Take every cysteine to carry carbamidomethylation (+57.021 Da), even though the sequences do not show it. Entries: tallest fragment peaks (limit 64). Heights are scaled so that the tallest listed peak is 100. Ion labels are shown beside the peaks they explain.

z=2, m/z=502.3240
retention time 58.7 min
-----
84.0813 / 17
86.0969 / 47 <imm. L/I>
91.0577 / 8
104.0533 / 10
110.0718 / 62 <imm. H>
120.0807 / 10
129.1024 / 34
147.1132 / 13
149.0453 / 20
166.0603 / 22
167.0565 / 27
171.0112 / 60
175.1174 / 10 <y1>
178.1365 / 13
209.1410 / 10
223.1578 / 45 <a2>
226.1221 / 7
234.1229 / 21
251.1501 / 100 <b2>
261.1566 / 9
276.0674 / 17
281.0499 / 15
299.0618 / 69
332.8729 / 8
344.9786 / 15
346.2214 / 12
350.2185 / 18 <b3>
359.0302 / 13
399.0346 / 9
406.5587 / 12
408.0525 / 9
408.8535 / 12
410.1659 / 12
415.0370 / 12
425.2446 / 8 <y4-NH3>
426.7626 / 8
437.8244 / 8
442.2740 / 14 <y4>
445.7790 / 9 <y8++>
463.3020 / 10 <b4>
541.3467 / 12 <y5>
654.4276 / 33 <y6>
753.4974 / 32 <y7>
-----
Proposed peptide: LHVIVPLGR, probability 0.99
Mods: none
Molecular formula: C47H82N14O10
Share of listed intensity explained: 44%
Bonds covered: 6 of 8
Species: Streptococcus pneumoniae
Neutral mass: 1002.633 Da
Residues the ladder does not order: P6-G8

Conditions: Origin (species): Streptococcus pneumoniae TIGR4. The study checks for ribosomal protein bL27 and its N-terminal processing in purified 70S ribosomes of Streptococcus pneumoniae. Ribosomes from wild-type TIGR4 are compared with those from a TIGR4 mutant lacking the Prp protease, one run each. Recorded for this sample: strain: TIGR4; material: purified 70S ribosome; genotype: wild type; extract: in-gel trypsin digest, three gel slices. The sample was digested using trypsin. The spectra were recorded on Q Exactive HF.